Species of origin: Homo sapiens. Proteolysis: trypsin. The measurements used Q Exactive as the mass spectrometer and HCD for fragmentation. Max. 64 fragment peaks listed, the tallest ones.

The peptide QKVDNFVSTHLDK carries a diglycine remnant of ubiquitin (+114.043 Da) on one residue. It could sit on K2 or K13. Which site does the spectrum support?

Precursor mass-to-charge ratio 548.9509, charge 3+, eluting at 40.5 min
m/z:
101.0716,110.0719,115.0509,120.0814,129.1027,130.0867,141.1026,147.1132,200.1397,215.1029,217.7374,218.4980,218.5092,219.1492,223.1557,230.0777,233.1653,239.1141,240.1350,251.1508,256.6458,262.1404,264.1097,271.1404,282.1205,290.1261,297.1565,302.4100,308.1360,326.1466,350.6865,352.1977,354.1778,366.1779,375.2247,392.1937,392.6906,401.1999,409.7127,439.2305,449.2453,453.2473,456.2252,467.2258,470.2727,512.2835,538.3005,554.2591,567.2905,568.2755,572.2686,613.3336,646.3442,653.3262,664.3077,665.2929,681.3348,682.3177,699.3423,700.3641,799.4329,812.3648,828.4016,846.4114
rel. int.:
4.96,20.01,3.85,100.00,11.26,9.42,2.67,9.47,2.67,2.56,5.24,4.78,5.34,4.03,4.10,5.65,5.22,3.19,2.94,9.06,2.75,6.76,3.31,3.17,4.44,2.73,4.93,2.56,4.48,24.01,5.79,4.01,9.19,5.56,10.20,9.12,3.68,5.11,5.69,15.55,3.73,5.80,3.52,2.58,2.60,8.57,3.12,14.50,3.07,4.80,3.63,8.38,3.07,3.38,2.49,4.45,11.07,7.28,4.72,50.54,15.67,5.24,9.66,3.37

K2 is the site: QK(gg)VDNFVSTHLDK. K2, not K13, is consistent with y3 at 375.2247, y6 at 700.3641 and y7 at 799.4329.

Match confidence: high, 99%
Annotated peaks:
m/z 101.07: a1
m/z 110.07: immonium H
m/z 120.08: immonium F
m/z 129.10: y1-18
m/z 130.09: y1-17
m/z 147.11: y1
m/z 215.10: int. VD
m/z 223.16: int. HL-28
m/z 230.08: int. DN
m/z 239.11: int. TH
m/z 251.15: int. HL
m/z 256.65: y4^2+
m/z 262.14: y2
m/z 308.14: int. STH-18
m/z 326.15: int. STH
m/z 350.69: y6^2+
m/z 352.20: int. THL
m/z 354.18: b2-17
m/z 366.18: int. HLD
m/z 375.22: y3
m/z 439.23: int. STHL
m/z 453.25: b3-17
m/z 467.23: int. THLD
m/z 470.27: b3
m/z 512.28: y4
m/z 568.28: b4-17
m/z 613.33: y5
m/z 681.33: b5-18
m/z 682.32: b5-17
m/z 699.34: b5
m/z 700.36: y6
m/z 799.43: y7
m/z 828.40: b6-18
m/z 846.41: b6